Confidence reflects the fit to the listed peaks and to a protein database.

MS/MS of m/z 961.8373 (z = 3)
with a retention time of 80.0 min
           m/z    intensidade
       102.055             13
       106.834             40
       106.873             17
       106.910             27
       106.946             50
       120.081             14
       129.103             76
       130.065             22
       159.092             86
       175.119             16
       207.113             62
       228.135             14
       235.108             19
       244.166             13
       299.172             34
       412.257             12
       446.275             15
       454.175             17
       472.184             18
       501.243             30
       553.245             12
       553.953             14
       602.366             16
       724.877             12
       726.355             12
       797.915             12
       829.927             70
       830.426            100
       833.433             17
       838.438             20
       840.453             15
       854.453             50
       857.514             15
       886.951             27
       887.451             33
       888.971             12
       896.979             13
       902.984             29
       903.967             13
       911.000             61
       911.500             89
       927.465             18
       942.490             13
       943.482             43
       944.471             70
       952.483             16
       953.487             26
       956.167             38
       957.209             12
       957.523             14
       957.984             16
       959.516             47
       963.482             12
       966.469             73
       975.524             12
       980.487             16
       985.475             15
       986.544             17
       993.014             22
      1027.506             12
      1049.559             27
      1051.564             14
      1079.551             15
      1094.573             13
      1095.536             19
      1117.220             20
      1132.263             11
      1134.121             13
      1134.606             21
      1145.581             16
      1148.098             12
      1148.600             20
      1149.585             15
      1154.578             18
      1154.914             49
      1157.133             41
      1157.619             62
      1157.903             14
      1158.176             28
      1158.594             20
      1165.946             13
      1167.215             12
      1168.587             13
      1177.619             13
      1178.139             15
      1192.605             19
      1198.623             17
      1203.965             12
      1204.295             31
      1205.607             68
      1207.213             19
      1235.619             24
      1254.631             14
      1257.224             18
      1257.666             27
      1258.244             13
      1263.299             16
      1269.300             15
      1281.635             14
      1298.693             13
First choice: C[Pyro-carbamidomethyl]AGVTVSKLTLNRNGLHLPSYSPYPR (confidence 0.35); else another sequence or form (confidence 0.65)
Explained peaks:
y1 175.12
y8 966.47
y9 1079.55
y16²⁺ 942.49
y17²⁺ 993.01
y18²⁺ 1049.56
y20²⁺ 1157.13
b5 472.18
b17²⁺ 902.98
b18²⁺ 959.52
b20²⁺ 1051.56
y10-H2O 1198.62
y20-NH3²⁺ 1148.60
b5-H2O 454.18
b6-H2O 553.25
precursor-NH3³⁺ 956.17

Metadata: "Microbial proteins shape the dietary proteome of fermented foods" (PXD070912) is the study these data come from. Recorded for this sample: material: tempeh; extract: SDS lysate, S-Trap tryptic peptides. The proteins had been digested by trypsin. Instrument = Orbitrap Exploris 480; fragmentation = HCD.